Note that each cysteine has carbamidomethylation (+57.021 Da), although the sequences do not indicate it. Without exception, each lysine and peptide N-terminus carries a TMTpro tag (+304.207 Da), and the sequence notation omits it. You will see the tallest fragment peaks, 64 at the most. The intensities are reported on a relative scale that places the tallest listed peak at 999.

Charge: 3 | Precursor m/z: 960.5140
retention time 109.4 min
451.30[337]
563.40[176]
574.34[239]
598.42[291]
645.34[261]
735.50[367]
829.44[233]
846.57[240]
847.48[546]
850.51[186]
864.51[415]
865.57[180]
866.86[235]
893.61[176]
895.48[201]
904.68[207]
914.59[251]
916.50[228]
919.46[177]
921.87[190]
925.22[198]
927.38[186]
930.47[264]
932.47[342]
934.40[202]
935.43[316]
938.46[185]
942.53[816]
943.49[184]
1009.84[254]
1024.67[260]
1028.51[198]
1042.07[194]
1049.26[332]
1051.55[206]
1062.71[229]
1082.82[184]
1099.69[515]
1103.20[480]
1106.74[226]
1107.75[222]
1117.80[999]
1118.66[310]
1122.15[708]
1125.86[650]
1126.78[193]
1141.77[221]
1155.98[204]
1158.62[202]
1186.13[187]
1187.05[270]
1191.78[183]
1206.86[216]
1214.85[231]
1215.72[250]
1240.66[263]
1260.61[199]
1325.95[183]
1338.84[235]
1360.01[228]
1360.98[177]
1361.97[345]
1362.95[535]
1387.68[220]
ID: YTVGGLETFDSLTDLVEHFK
Match confidence: high, 99%
Modifications: only the fixed ones; Chemical formula: C120[13C]14H205N25[15N]4O40; Monoisotopic mass: 2878.5250 Da; Mass error: -1.7 ppm; Share of listed intensity explained: 21%; Bonds covered: 10 of 19; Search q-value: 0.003; Neutral mass: 2878.520 Da
Assignments: 451.30 (y(1)), 598.42 (y(2)), 735.50 (y(3)), 847.48 (y(4)-NH3), 864.51 (y(4)), 865.57 (y(4) 13C), 893.61 (b(14)-H2O++), 895.48 (b(6)), 1024.67 (b(7)), 1106.74 (y(17)++), 1141.77 (b(18)++), 1191.78 (y(7)), 1206.86 (y(19)++), 1387.68 (b(10))

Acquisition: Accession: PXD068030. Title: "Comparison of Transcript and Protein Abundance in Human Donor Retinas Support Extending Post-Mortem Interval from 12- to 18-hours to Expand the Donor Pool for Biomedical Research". Sample source (organism): Homo sapiens. Experimental condition: material: retina (macular punch inferior to fovea); mixed in multiplex: post-mortem interval 12 h and 18 h, 7 donors; fraction: high pH fraction 31% acetonitrile. Protease for the digest: trypsin. Acquisition details: instrument Orbitrap Eclipse, fragmentation CID. Fragment tolerance: 0.5 m/z.